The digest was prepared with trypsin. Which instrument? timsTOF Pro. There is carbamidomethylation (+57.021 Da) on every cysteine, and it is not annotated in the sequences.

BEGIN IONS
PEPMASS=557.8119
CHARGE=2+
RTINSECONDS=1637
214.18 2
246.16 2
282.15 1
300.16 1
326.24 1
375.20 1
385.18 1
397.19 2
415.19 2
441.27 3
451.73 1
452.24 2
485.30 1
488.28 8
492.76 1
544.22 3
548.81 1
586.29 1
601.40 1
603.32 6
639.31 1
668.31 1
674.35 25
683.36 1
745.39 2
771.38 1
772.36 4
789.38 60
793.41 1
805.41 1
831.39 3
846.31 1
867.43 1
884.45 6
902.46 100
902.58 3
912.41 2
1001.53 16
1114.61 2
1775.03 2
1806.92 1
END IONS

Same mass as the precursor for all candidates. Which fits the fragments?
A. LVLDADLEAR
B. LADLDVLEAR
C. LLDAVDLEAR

A, LVLDADLEAR. Counting the matched b and y ions gives 10 for A, 4 for B and 4 for C.

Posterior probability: 99%
Annotation:
* 300.16 = LDA internal
* 326.24 = b3+
* 375.20 = y3+
* 441.27 = b4+
* 451.73 = y8++
* 488.28 = y4+
* 492.76 = y9-NH3++
* 548.81 = precursor-H2O++
* 586.29 = y5-NH3+
* 603.32 = y5+
* 674.35 = y6+
* 771.38 = y7-H2O+
* 772.36 = y7-NH3+
* 789.38 = y7+
* 884.45 = y8-H2O+
* 902.46 = y8+
* 1001.53 = y9+